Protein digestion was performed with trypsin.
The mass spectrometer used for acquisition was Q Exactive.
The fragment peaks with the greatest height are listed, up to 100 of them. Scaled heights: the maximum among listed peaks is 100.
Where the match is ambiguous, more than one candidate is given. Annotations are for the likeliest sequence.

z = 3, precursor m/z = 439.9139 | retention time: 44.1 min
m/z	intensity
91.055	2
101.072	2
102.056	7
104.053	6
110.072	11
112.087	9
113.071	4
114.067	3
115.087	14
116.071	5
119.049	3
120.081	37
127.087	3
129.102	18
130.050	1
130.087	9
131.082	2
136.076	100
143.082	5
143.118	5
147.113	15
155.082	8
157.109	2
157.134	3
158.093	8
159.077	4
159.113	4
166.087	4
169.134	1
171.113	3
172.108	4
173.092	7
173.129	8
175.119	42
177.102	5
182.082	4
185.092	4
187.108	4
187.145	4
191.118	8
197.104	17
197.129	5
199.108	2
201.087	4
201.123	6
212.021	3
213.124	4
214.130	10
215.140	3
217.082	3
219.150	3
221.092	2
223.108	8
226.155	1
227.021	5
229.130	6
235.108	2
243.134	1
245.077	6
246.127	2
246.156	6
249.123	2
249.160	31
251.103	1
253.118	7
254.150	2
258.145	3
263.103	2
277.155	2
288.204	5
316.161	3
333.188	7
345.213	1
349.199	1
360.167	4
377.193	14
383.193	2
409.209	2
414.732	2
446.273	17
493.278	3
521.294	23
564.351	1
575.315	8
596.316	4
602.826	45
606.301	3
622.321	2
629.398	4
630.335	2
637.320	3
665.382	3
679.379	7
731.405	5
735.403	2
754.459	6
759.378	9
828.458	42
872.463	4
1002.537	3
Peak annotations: 175.119 -> y1; 246.156 -> y2; 333.188 -> y3; 446.273 -> y4; 575.315 -> y5; 731.405 -> y7; 828.458 -> y8; 414.732 -> y8^2; 521.294 -> y10^2; 602.826 -> y11^2; 277.155 -> b2; 872.463 -> b8; 493.278 -> b9^2; 157.109 -> y1-18; 158.093 -> y1-17; 229.130 -> y2-17; 249.160 -> a2; 127.087 -> PG-28 internal; 131.082 -> SA-28 internal; 155.082 -> PG internal; 159.077 -> SA internal; 173.129 -> LS-28 internal; 201.123 -> LS internal; 214.130 -> GR internal; 215.140 -> EL-28 internal; 221.092 -> YG internal; 243.134 -> EL internal; 254.150 -> PGV internal; 377.193 -> YGR internal; 383.193 -> PGVE internal; 102.056 -> imm. E; 112.087 -> imm. R-17; 136.076 -> imm. Y
Peptide matches:
* IYGRPGVELSAR	firm, 99%
PTMs: none
Monoisotopic mass: 1316.7201 Da
Share of listed intensity explained: 56%